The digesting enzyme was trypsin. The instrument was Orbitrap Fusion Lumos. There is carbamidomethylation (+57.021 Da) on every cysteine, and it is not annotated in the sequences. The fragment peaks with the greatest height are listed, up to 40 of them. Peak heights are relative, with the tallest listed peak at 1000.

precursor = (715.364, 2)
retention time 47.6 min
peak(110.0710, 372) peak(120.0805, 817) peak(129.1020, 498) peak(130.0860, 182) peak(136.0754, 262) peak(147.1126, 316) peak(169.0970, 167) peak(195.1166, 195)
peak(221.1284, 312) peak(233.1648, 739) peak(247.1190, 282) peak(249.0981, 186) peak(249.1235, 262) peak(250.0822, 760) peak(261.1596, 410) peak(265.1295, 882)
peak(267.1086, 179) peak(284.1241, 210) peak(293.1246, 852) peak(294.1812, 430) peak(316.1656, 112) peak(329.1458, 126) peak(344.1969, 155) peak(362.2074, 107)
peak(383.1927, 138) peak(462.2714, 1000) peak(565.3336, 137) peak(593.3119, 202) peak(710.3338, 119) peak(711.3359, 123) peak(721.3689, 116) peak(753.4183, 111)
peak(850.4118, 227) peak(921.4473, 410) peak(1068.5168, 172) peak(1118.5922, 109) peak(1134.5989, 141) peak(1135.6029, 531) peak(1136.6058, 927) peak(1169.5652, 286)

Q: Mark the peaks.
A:
ion	m/z
y1+	147.11
y2+	294.18
y4+	462.27
y5+	593.31
y6+	721.37
y7+	850.41
y8+	921.45
y9+	1068.52
y10+	1169.57
b2+	261.16
b3+	362.21
y1-H2O+	129.10
y1-NH3+	130.09
b3-H2O+	344.20
a2+	233.16
int PA	169.10
int FT-CO	221.13
int FT	249.12
int PAF	316.17
int AEQ	329.15
F immonium	120.08

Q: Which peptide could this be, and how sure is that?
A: IFTFAEQMPAFK
Confidence: confident, 99%
Alternative assignments: none found

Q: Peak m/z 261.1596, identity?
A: That's b2+ at m/z 261.1596, in other words the first 2 residues (IF), charge 1+.

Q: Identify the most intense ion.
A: m/z 462.2714 is due to y4+, that is, the last 4 residues (PAFK), charge 1+.